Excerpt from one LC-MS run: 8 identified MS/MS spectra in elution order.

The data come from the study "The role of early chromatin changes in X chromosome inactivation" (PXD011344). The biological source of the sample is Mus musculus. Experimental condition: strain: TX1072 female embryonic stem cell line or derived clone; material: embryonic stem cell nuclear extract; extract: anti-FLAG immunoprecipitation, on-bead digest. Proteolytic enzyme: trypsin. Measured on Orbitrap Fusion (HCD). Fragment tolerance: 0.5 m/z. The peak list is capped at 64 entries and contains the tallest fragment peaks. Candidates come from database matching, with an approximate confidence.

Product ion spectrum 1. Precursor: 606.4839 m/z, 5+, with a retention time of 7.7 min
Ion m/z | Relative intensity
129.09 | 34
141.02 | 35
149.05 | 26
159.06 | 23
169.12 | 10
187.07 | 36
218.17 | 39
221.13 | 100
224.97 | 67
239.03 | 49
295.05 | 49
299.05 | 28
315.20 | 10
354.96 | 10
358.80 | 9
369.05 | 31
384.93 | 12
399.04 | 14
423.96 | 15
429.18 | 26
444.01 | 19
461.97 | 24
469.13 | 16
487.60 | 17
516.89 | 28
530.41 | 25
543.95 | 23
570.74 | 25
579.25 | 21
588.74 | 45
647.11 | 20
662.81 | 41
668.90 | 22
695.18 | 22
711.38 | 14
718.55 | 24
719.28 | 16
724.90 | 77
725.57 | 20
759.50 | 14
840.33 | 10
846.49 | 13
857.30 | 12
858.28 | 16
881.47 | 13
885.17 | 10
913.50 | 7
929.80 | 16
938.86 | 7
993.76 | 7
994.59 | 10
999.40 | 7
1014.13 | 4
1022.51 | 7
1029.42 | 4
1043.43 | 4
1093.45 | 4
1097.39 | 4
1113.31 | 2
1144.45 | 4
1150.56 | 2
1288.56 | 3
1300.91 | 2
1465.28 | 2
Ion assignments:
218.17	y2 +AK
647.11	y7
718.55	y8 +A
846.49	y9 +K
423.96	y9++
1288.56	y13
759.50	y15++ +KT
668.90	y20+++
724.90	y22+++ +PA
187.07	b2 +AD
857.30	b9
429.18	b9++
129.09	y1-H2O
993.76	y20-H2O++
169.12	b2-H2O
840.33	b9-NH3
159.06	a2
530.41	y16+++ or a6
Peptide candidates: {"ADAGKDANNPAENGDAKTDQAQKAEGAGDAK": "90%"}
Intensity explained: 31%

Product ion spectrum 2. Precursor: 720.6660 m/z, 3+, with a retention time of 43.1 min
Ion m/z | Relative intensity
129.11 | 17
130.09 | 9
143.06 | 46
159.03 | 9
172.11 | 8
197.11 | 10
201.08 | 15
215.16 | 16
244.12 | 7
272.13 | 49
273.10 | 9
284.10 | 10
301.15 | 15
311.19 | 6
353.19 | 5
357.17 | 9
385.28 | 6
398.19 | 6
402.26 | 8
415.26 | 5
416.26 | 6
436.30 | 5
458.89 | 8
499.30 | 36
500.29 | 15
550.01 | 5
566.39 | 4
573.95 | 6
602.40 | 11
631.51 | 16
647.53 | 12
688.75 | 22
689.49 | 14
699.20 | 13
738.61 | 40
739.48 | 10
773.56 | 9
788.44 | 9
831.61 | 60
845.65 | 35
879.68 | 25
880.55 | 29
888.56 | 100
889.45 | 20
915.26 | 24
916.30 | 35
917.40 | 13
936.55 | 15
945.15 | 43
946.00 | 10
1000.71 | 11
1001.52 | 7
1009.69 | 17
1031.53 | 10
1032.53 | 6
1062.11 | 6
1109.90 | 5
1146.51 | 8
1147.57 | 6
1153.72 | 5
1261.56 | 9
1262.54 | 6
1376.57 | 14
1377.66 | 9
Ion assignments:
416.26	y3 +RLK
602.40	y4 +W
788.44	y6 +GE
845.65	y7 +G
916.30	y8 +A
458.89	y8++
1031.53	y9 +D
1146.51	y10 +D
573.95	y10++
1261.56	y11 +D
631.51	y11++
1376.57	y12 +D
688.75	y12++
738.61	y13++ +V
831.61	y15++ +GE
888.56	y16++ +N
945.15	y17++ +I
1009.69	y18++ +E
143.06	b2 +AA
272.13	b3 +E
385.28	b4 +I
499.30	b5 +N
129.11	y1-H2O
398.19	y3-H2O
244.12	a3
357.17	a4
159.03	W immonium
500.29	b5 isotope
917.40	y8 isotope
1032.53	y9 isotope
1147.57	y10 isotope
1262.54	y11 isotope
1377.66	y12 isotope
Peptide candidates: {"AAEINGEVDDDDAGGEWRLK": "99%"}
Intensity explained: 67%

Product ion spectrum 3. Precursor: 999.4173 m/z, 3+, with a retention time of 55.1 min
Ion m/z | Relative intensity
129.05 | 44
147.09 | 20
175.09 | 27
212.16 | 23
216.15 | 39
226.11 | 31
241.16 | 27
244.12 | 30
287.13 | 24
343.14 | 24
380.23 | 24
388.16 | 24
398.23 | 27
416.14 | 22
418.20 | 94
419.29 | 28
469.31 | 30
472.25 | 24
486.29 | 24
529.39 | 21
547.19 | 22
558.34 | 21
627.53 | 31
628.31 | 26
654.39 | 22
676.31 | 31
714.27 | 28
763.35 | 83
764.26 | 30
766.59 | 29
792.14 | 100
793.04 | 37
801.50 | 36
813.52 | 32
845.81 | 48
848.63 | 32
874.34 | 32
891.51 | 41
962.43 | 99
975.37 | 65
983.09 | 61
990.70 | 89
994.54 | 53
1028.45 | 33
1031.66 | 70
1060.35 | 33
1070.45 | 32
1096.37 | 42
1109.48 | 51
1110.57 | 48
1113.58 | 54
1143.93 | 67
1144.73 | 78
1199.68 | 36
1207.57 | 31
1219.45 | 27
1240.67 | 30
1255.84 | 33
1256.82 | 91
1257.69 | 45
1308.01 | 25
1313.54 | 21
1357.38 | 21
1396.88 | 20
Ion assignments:
147.09	y1 +K
418.20	y4 +PCA
547.19	y5 +E
676.31	y6 +E
763.35	y7 +S
891.51	y8 +Q
962.43	y9 +A
1109.48	y10 +F
1255.84	y22++
416.14	b4
244.12	b5++ +A
1070.45	b10
129.05	y1-H2O
398.23	b4-H2O
469.31	b5-H2O
388.16	a4
419.29	y4 isotope
764.26	y7 isotope
Peptide candidates: {"EGTQASEGYFSQSQEEEFAQSEEPCAK": "90%"}
Intensity explained: 29%

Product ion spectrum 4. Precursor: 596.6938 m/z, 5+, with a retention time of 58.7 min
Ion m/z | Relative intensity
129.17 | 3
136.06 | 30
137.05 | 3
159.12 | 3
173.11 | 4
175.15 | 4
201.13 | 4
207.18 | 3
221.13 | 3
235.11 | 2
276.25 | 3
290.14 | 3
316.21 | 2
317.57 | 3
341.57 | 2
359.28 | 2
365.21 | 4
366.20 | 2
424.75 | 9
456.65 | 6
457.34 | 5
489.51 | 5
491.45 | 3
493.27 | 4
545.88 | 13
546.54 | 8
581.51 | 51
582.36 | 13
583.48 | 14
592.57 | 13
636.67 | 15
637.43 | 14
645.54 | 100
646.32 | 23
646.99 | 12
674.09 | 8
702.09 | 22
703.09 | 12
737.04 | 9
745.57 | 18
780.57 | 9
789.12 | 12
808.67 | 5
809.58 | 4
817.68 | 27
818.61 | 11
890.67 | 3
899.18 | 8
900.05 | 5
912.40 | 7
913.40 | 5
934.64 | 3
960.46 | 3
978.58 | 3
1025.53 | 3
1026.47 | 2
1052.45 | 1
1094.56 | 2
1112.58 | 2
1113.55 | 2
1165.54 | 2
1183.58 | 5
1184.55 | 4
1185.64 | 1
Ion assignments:
175.15	y1 +R
365.21	y3 +SC
493.27	y4 +Q
545.88	y9++
581.51	y10++ +A
645.54	y11++ +Q
745.57	y13++ +SI
789.12	y14++ +S
817.68	y15++ +G
899.18	y16++ +Y
934.64	y17++ +A
290.14	b5++
912.40	b8 +MSD
1025.53	b9 +L
1112.58	b10 +S
1183.58	b11 +A
592.57	b11++
674.09	b12++ +Y
960.46	y8-NH3
583.48	b11-H2O++
702.09	y12++ or b13++
737.04	b14-H2O++ or y13-NH3++
136.06	Y immonium
1026.47	b9 isotope
1184.55	b11 isotope
Peptide candidates: {"KHEALMSDLSAYGSSIQALREQAQSCR": "99%"}
Intensity explained: 63%

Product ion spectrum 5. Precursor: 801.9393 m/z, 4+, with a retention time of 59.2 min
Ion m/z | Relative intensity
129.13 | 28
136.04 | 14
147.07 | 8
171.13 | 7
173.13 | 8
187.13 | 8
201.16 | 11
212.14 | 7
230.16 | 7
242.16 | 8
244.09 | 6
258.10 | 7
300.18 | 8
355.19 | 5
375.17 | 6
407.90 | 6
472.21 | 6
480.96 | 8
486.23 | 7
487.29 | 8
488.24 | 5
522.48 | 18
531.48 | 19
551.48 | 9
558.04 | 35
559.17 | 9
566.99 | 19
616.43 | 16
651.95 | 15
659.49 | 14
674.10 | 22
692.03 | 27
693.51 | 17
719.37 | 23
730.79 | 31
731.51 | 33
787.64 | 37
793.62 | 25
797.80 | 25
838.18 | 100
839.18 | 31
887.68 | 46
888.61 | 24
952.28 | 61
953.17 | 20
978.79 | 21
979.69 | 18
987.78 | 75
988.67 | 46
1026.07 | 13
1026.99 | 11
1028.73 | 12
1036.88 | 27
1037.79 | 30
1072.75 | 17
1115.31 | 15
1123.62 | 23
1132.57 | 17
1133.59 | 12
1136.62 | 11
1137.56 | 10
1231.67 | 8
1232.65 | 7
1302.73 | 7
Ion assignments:
674.10	y11++
730.79	y12++ +N
787.64	y13++ +L
838.18	y14++ +T
887.68	y15++ +V
952.28	y16++ +E
987.78	y17++ +A
692.03	y18+++ +V
1072.75	y19++ +A
719.37	b7
480.96	b9++ +LQ
531.48	b10++ +T
1132.57	b11 +A
566.99	b11++
1231.67	b12 +V
616.43	b12++
1302.73	b13 +A
651.95	b13++
486.23	b5-NH3
978.79	b27+++ or y17-H2O++
797.80	prec-H2O++++
1133.59	b11 isotope
1232.65	b12 isotope
Peptide candidates: {"KSSSLESLQTAVAEVTLNGNIPFHRPRPR": "99%"}
Intensity explained: 50%

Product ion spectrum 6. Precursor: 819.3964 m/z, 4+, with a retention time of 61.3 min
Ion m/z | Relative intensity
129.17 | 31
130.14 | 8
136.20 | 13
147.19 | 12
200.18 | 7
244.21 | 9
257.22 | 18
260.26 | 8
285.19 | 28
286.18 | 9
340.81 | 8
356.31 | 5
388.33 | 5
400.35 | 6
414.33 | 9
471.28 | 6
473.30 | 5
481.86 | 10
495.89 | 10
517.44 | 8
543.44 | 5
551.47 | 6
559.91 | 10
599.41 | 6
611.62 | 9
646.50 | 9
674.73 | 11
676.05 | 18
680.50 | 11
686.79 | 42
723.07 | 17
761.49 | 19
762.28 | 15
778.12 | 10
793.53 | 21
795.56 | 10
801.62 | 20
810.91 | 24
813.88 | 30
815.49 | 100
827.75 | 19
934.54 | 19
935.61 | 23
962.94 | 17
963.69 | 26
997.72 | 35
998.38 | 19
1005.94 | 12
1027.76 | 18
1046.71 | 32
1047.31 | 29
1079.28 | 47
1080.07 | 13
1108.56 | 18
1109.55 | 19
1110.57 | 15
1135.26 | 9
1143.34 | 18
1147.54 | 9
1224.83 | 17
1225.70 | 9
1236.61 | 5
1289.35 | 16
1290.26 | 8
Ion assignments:
147.19	y1 +K
260.26	y2 +I
388.33	y3 +Q
517.44	y4 +E
646.50	y5 +E
793.53	y6 +F
1108.56	y9 +DTV
1236.61	y10 +K
934.54	y15++
1027.76	y17++ +EG
1079.28	y18++ +C
1143.34	y19++ +Q
1224.83	y20++ +Y
1289.35	y21++ +E
997.72	y25+++
1046.71	y26+++ +F
285.19	b2 +HF
356.31	b3 +A
471.28	b4 +D
599.41	b5 +K
414.33	b7++ +VE
495.89	b8++ +Y
559.91	b9++ +Q
611.62	b10++ +C
778.12	b13++ +EGF
129.17	y1-H2O
257.22	a2
676.05	b11++ or y11++
680.50	b6-H2O or b17+++
962.94	b16++ or y16++
136.20	Y immonium
Peptide candidates: {"HFADKVEYQCEGFLEKNKDTVFEEQIK": "99%"}
Intensity explained: 46%

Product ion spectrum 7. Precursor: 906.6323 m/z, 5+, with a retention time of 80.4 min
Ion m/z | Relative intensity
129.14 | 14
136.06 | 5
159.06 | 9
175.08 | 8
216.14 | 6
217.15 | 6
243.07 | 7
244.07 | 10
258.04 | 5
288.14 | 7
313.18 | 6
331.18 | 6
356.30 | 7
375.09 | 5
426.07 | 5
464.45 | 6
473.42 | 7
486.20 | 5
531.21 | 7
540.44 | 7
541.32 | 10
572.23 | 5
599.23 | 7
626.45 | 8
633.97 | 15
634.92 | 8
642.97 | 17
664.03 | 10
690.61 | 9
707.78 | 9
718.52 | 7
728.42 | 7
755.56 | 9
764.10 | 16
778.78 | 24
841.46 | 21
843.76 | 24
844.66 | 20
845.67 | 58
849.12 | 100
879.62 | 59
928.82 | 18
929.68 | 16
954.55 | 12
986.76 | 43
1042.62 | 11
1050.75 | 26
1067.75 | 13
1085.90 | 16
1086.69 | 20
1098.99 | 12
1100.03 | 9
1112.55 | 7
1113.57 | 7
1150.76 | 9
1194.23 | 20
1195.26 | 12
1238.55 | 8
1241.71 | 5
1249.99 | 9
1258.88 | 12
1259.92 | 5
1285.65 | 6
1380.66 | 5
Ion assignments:
175.08	y1 +R
541.32	y4 +TQH
1112.55	y9
664.03	y11++ +TL
778.78	y13++ +TQ
879.62	y15++ +AM
986.76	y17++ +DV
1050.75	y18++ +Q
1085.90	y19++ +A
1150.76	y20++ +E
1194.23	y21++ +S
1258.88	y22++ +E
841.46	b7
954.55	b8 +L
599.23	b10++ +DQ
642.97	b11++ +S
764.10	b13++ +LE
313.18	a3
Peptide candidates: {"LRAENQELDQSLELMDQESEAQDVAMTQTLQSLKDTQHR": "99%"}
Intensity explained: 37%

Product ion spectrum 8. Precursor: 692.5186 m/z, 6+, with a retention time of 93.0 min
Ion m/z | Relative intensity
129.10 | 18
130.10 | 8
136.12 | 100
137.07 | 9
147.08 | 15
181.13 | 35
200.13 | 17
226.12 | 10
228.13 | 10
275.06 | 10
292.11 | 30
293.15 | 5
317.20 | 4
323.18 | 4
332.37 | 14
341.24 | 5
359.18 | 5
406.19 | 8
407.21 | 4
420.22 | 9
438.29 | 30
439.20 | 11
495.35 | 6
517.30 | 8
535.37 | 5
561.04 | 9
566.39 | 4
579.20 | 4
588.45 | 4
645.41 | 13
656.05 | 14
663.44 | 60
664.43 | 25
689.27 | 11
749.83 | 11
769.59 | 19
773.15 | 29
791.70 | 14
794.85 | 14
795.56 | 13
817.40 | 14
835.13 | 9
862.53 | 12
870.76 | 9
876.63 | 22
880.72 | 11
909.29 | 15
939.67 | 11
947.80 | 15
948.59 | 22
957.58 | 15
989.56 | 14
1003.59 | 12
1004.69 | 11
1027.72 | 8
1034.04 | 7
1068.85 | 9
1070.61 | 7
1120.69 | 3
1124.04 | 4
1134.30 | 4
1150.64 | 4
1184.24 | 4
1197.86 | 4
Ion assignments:
147.08	y1 +K
341.24	y3 +GH
438.29	y4 +P
566.39	y5 +K
663.44	y6 +P
332.37	y6++
876.63	y8 +NV
989.56	y9 +L
495.35	y9++
1120.69	y10 +M
561.04	y10++
862.53	y15++
656.05	y17+++ +LK
292.11	b2 +YQ
406.19	b3 +N
939.67	b22+++
129.10	y1-H2O
323.18	y3-H2O
420.22	y4-H2O
645.41	y6-H2O
136.12	Y immonium
439.20	y4 isotope
664.43	y6 isotope
Peptide candidates: {"YQNLLNEFSRLEERYDDLKEEMTLMLNVPKPGHK": "90%"}
Intensity explained: 50%